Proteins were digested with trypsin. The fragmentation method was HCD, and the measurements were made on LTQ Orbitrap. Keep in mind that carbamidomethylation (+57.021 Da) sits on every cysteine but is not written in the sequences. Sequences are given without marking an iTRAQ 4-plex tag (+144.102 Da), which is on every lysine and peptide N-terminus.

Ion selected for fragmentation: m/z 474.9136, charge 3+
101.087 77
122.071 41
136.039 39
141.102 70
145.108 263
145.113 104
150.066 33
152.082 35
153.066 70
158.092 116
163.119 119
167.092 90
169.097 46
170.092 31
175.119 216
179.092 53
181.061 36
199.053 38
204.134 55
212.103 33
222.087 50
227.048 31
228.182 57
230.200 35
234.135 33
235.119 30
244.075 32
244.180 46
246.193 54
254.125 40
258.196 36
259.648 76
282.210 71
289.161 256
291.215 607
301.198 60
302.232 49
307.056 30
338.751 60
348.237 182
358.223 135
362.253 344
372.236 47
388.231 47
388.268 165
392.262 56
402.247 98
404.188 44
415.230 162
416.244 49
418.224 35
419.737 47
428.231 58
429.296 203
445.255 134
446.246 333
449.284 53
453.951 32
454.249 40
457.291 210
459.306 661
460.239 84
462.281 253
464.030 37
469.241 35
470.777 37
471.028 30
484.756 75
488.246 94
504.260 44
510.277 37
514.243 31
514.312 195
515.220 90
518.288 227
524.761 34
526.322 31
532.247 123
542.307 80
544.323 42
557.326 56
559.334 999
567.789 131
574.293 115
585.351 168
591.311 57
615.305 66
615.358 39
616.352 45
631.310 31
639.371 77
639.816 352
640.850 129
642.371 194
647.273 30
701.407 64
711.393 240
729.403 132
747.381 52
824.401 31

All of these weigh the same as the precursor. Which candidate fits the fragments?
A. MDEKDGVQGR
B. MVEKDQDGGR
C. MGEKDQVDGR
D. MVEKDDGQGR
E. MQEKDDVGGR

B - MVEKDQDGGR.

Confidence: 0.99
Peak assignments: {"b5(2+)": 446.25, "tag ion": 145.11, "y3": 289.16, "y1": 175.12, "b7(2+)": 567.79, "y5": 532.25, "y1-NH3": 158.09, "y9(2+)": 574.29, "y5-NH3": 515.22, "y7(2+)": 460.24, "b3": 504.26, "y4": 404.19, "b6(2+)": 510.28, "precursor-NH3(3+)": 469.24, "y8(2+)": 524.76, "y6": 647.27}